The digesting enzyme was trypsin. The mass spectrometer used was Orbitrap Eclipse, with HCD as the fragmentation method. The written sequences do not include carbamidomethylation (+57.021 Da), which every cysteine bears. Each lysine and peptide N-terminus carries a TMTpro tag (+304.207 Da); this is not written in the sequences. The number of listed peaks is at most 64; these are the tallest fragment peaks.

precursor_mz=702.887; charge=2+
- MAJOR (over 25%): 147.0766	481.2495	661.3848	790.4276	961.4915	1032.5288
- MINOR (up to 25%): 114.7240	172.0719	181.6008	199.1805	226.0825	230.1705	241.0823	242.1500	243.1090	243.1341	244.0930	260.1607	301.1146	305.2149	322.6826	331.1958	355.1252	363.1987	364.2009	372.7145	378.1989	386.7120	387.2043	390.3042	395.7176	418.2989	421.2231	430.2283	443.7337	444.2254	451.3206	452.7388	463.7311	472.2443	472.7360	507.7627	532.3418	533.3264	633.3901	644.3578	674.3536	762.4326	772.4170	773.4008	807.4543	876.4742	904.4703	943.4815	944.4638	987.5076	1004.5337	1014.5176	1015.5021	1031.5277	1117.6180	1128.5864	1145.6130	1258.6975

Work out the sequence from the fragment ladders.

Since the precursor at m/z 702.887 has charge 2+, its neutral mass is 1403.759 Da.

b ladder from the N-terminus, baseline proton = 1.007:
b1 418.2989: +417.2916 = L/I with the terminal +304.21
b2 532.3418: +114.0429 = N
b3 661.3848: +129.0430 = E
b4 790.4276: +129.0428 = E
b5 904.4703: +114.0427 = N
b6 961.4915: +57.0212 = G
b7 1032.5288: +71.0373 = A
b8 1145.6130: +113.0842 = L/I
b9 1258.6975: +113.0845 = L/I
The gap from the last b ion to the whole peptide (MH+, less water) is 128.06, which corresponds to Q

The spectrum matches LNEENGALLQ, whose calculated mass is 1403.758 Da. These steps cannot tell L from I.

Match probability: 99%
Assignments:
147.0766 → y1
260.1607 → y2
418.2989 → b1
532.3418 → b2
661.3848 → b3
790.4276 → b4
904.4703 → b5
961.4915 → b6
1032.5288 → b7
1145.6130 → b8
1258.6975 → b9
242.1500 → y2-H2O
243.1341 → y2-NH3
644.3578 → b3-NH3
772.4170 → b4-H2O
773.4008 → b4-NH3
943.4815 → b6-H2O
944.4638 → b6-NH3
1014.5176 → b7-H2O
1015.5021 → b7-NH3
1128.5864 → b8-NH3
390.3042 → a1
633.3901 → a3
762.4326 → a4
876.4742 → a5
1004.5337 → a7
1117.6180 → a8
172.0719 → internal-NG
226.0825 → internal-NE-H2O
243.1090 → internal-NGA
244.0930 → internal-NE
301.1146 → internal-ENG
305.2149 → whole tag